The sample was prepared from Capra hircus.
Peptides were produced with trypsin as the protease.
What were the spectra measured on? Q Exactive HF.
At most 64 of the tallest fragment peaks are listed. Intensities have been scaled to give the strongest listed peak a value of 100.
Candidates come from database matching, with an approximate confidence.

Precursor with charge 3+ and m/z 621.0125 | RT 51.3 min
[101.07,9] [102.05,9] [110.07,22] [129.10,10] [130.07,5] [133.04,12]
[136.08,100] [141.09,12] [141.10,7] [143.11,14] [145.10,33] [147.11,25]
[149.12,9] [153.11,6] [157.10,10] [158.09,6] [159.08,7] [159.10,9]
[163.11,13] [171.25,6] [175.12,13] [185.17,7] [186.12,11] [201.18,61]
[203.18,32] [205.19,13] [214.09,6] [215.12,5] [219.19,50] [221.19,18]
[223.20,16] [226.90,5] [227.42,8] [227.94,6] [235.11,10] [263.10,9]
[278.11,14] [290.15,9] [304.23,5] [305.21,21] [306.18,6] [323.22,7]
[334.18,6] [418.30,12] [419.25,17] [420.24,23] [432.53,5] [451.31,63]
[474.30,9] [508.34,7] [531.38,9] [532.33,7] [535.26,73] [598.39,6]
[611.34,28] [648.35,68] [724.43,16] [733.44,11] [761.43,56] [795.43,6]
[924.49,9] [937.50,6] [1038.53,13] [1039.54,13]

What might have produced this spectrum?
(+304.21)-DDLLYNVIC(+57.02)K(+304.21) (high)

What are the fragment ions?
* 133.04 = imm(C(cam))
* 136.08 = imm(Y)
* 278.11 = int(YN)
* 305.21 = cleaved tag
* 306.18 = y2(2+)
* 420.24 = b1
* 451.31 = y1
* 535.26 = b2
* 611.34 = y2
* 648.35 = b3
* 724.43 = y3
* 733.44 = a4
* 761.43 = b4
* 924.49 = b5
* 1038.53 = b6
* 1039.54 = b6+i